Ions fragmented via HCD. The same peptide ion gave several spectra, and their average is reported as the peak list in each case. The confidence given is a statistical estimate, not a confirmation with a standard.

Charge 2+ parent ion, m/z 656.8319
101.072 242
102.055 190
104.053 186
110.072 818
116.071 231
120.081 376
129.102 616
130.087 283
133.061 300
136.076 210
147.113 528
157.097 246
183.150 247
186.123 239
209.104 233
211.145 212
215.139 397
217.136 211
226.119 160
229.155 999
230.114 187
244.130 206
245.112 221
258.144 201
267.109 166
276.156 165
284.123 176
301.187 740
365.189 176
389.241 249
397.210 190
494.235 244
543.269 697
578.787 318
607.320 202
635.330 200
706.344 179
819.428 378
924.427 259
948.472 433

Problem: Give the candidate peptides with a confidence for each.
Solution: [Carbamyl]-IAHELMADLEK
Estimated confidence: confident

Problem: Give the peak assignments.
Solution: Imm-E at 102.055 | Imm-M at 104.053 | Imm-H at 110.072 | a(1) at 129.102 | y(1)-NH3 at 130.087 | y(1) at 147.113 | b(1) at 157.097 | int. AH at 209.104 | y(2)-H2O at 258.144 | int. HE at 267.109 | y(2) at 276.156 | b(3) at 365.189 | y(3) at 389.241 | b(4) at 494.235 | y(9)^2 at 543.269 | y(10)^2 at 578.787 | b(5) at 607.320 | y(6) at 706.344 | y(7) at 819.428 | b(8) at 924.427 | y(8) at 948.472

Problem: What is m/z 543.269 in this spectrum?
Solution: m/z 543.269 is assigned as y(9)^2, that is, the last 9 residues (HELMADLEK), charge 2+.

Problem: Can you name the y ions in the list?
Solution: y1, y2, y3, y6, y7, y8, y9 and y10.

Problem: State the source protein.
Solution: DNA gyrase subunit A (gyrA, P0AES4), residues 130 to 140.